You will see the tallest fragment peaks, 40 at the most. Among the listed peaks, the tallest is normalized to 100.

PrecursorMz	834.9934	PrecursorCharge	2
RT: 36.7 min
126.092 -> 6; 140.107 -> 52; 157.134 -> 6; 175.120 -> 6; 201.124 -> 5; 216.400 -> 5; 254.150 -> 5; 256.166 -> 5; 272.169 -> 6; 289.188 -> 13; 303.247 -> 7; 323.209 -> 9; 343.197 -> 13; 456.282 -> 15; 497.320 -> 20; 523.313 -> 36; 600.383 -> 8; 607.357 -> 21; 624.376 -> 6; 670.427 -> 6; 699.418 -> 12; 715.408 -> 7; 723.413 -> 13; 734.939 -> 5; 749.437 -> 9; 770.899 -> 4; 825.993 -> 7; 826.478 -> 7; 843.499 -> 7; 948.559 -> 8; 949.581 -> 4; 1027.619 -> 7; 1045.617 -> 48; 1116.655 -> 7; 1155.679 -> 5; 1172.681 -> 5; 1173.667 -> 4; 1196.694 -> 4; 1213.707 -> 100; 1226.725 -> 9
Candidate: LSAK(+56.03)PAPPKPEPKPR 90%
Modifications: propionylation on K4
Elemental formula: C77H129N21O20
Intensity explained: 69%
Cleavages seen: 9 of 14
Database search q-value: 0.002
Protein's organism: Homo sapiens
Order not fixed by the main ion series: L1-S2, A3-K4, P8-K9, P10-E11, P12-K13
Interpreted peaks: 175.120 [y1] | 272.169 [y2] | 497.320 [y4] | 723.413 [y6] | 948.559 [y8] | 1045.617 [y9] | 523.313 [y9++] | 1116.655 [y10] | 1213.707 [y11] | 607.357 [y11++] | 734.939 [y13++] | 201.124 [b2] | 456.282 [b4] | 624.376 [b6] | 1172.681 [b11] | 699.418 [b13++] | 254.150 [b3-H2O] | 825.993 [p-H2O++] | 826.478 [p-NH3++] | 256.166 [internal AK(+56.03)] | 323.209 [internal PPK] | 343.197 [internal SAK(+56.03)]

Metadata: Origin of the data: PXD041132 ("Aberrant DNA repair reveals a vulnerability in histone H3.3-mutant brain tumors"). Derived from Homo sapiens. Proteins were subjected to digestion with trypsin. Fragment spectra were generated by HCD and measured on Q Exactive HF.